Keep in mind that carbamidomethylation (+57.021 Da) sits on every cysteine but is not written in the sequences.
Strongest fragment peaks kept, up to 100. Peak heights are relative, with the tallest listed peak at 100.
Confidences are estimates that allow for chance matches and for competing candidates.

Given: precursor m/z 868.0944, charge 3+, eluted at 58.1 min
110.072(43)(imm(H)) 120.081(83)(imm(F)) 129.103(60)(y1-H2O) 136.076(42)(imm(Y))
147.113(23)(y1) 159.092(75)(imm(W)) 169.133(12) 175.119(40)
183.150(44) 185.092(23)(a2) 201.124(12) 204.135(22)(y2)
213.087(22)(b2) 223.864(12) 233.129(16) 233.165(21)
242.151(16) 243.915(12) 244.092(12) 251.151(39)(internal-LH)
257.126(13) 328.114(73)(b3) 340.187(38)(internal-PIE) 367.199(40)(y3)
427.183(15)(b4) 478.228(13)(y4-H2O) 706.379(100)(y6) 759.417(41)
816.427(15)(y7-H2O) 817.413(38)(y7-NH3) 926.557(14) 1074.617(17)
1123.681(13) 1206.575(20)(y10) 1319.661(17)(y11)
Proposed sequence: DPDVNM[Oxidation]LHVFVLGEWQPIEYGK (probable)
Modifications: oxidation on M6
Calculated monoisotopic mass: 2601.2574 Da
Mass error: +1.5 ppm
Explained intensity: 73%
Protein's organism: Homo sapiens
Neutral mass: 2601.261 Da

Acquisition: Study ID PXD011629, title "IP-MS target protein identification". The digestion used trypsin. Precursors were fragmented using HCD.